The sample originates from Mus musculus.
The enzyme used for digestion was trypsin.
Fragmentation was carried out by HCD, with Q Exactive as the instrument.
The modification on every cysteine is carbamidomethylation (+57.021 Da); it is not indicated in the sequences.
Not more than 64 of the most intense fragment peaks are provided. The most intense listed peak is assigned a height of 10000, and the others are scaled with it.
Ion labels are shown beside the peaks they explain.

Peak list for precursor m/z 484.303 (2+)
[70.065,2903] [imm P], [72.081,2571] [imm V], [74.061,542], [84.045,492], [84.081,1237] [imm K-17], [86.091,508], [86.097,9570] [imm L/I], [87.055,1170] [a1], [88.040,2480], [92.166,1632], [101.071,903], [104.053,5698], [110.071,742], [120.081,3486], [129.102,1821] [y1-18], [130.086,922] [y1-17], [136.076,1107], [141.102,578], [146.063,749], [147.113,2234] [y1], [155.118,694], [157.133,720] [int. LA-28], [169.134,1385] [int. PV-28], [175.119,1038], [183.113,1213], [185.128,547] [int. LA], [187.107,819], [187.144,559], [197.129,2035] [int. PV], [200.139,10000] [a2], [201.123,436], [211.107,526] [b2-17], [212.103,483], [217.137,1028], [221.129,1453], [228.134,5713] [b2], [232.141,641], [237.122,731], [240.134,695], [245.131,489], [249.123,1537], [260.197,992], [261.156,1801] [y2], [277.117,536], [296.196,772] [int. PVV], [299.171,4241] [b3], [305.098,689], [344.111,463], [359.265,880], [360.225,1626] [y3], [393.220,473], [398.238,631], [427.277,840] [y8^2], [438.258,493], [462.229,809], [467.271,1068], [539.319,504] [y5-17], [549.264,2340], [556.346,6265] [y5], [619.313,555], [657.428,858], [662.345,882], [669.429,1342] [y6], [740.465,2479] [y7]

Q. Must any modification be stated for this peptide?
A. Nope.

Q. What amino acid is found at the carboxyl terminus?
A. K, lysine.

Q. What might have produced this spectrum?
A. NLAIPVVNK
Assignment confidence: 99%

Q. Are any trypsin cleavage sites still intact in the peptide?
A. No missed sites.

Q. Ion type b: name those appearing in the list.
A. b2 and b3.

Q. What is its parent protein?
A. Rap1 GTPase-GDP dissociation stimulator 1 (Rap1gds1, E9Q912), residues 387 to 395; number of other genes with the same peptide: 1.